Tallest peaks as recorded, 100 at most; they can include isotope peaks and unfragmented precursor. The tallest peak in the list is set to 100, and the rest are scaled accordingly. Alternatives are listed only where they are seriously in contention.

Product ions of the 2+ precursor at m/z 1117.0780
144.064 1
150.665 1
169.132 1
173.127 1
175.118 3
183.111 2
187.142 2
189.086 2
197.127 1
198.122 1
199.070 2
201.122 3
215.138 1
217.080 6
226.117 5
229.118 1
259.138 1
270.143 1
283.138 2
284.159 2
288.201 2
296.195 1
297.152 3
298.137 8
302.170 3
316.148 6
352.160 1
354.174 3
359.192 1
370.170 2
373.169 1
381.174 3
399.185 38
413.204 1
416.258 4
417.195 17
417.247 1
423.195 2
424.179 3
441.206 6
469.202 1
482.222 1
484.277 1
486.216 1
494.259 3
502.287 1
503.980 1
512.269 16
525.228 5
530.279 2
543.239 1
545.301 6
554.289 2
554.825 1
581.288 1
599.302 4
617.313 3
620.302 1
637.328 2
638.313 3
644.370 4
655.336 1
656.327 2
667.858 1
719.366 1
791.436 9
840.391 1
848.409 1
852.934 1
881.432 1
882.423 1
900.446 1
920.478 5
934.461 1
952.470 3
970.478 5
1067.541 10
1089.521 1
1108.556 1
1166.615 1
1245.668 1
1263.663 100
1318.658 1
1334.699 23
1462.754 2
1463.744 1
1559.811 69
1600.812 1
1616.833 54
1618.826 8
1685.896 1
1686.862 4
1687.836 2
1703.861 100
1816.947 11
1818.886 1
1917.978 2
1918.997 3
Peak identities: 175.12 [y1 +R]; 288.20 [y2 +L]; 416.26 [y3 +Q]; 545.30 [y4 +E]; 644.37 [y5 +V]; 791.44 [y6 +F]; 920.48 [y7 +E]; 1263.66 [y10 +PVF]; 1334.70 [y11 +A]; 667.86 [y11(2+)]; 1462.75 [y12 +Q]; 1559.81 [y13 +P]; 1616.83 [y14 +G]; 1703.86 [y15 +S]; 1816.95 [y16 +I]; 1917.98 [y17 +T]; 217.08 [b2 +DT]; 316.15 [b3 +V]; 417.20 [b4 +T]; 530.28 [b5 +I]; 617.31 [b6 +S]; 970.48 [b10]; 199.07 [b2-H2O]; 298.14 [b3-H2O]; 399.19 [b4-H2O]; 512.27 [b5-H2O]; 599.30 [b6-H2O]; 656.33 [b7-H2O]; 881.43 [b9-H2O]; 882.42 [b9-NH3]; 952.47 [b10-H2O]; 189.09 [a2]; 502.29 [a5]; 1108.56 [p-NH3(2+)]; 169.13 [internal PV-CO]; 173.13 [internal TV-CO]; 183.11 [internal TV-H2O]; 187.14 [internal TI-CO]; 197.13 [internal PV]; 198.12 [internal PQ-CO]; 201.12 [internal TV]; 215.14 [internal TI]; 226.12 [internal PQ]; 229.12 [internal VE]; 283.14 [internal GPQ]; 284.16 [internal TVT-H2O]; 297.15 [internal PQA]; 302.17 [internal TVT]; 354.17 [internal GPQA]; 359.19 [internal TISG]; 370.17 [internal SGPQ]; 620.30 [internal PVFEF]; 1919.00 [y17 M+1]
Candidates:
1. DTVTISGPQAPVFEFVEQLR (confidence 99%)
Modified residues: none; Chemical formula: C101H157N25O32; Theoretical neutral mass: 2232.1426 Da; Matched intensity: 88%; Cleavages seen: 16 of 19; Organism: Homo sapiens; Order not fixed by the main ion series: D1-T2, P11-F13

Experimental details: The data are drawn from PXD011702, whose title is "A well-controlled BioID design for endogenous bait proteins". The specimen is from Homo sapiens. Recorded for this sample: strain: HCT116; material: cells; treatment: doxorubicin and biotin; dose: doxorubicin 1 µM; biotin 50 µM; time: 24 h; medium: McCoy's 5A with dialyzed FBS; extract: streptavidin enrichment of biotinylated proteins. Protein cleavage by trypsin. Mass spectrometer: Q Exactive. Fragments with a clear isotope pattern were recalculated as singly charged ions.